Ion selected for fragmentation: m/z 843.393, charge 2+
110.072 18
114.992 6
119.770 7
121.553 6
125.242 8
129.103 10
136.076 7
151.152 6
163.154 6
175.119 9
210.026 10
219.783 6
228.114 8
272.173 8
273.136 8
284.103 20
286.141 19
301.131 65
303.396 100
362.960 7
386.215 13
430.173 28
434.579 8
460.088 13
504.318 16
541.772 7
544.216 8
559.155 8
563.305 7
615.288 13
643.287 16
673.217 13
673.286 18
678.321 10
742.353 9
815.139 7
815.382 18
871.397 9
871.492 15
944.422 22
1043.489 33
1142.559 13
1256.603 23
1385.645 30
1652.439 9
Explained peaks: {"imm. H": 110.072, "imm. Y": 136.076, "y_1": 175.119, "y_2": 272.173, "a_2": 273.136, "b_2": 301.131, "y_3": 386.215, "b_3": 430.173, "b_4": 544.216, "a_5": 615.288, "b_5": 643.287, "y_5": 678.321, "b_6": 742.353, "y_6": 815.382, "b_7": 871.397, "y_7": 944.422, "y_8": 1043.489, "y_9": 1142.559, "y_10": 1256.603, "y_11": 1385.645}
Rank 1: YHENVVEHYENPR, probability 99%
Elemental formula: C74H104N22O24
Bonds covered: 10 of 12
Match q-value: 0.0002
Protein match: Iron-sulfur cluster assembly enzyme IscU (IscU, Q9VHK6)
Species: Drosophila melanogaster
Measured neutral mass: 1684.771 Da
Residues the ladder does not order: Y1-H2, Y9-E10

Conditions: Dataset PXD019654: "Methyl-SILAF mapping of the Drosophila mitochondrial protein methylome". The sample was taken from Drosophila melanogaster. Enzyme used for proteolysis: trypsin. Precursor fragmentation: HCD.